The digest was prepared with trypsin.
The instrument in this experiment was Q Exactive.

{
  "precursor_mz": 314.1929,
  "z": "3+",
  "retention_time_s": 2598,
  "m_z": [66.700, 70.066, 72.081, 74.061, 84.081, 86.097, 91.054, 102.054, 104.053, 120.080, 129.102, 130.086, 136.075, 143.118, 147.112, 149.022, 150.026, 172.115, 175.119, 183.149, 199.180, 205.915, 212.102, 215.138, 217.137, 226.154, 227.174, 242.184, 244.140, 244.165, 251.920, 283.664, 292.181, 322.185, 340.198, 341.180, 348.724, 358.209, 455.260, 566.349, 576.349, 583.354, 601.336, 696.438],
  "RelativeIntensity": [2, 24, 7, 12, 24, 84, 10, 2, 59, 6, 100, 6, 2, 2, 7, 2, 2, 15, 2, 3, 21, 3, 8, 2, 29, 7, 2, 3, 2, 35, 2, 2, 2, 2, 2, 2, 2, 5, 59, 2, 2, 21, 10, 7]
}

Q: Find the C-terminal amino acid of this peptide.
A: K (lysine).

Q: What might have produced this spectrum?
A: MLLKPNPK
Match confidence: 99%
Runners-up: none

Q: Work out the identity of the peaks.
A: 70.066 = immonium P, 74.061 = y1++, 84.081 = immonium K-NH3, 86.097 = immonium L/I, 104.053 = immonium M, 129.102 = y1-H2O, 130.086 = y1-NH3, 147.112 = y1, 199.180 = int(LL-CO), 212.102 = int(PN), 217.137 = a2, 226.154 = y2-H2O, 227.174 = int(LL), 242.184 = int(LK), 244.165 = y2, 283.664 = y5-NH3++, 292.181 = b5++, 340.198 = b6-H2O++, 341.180 = y3-NH3, 348.724 = y6++, 358.209 = b3, 455.260 = y4, 583.354 = b5, 696.438 = y6

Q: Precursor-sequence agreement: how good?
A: Using the theoretical m/z of 314.1931, one obtains an error of -0.7 ppm.

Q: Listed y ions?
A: y1, y2, y4 and y6.

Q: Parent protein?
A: Acyl-CoA desaturase 1 (OLE1, P21147), residues 226 to 233.

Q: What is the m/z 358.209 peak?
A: m/z 358.209 is due to b3, that is, the first 3 residues (MLL), charge 1+.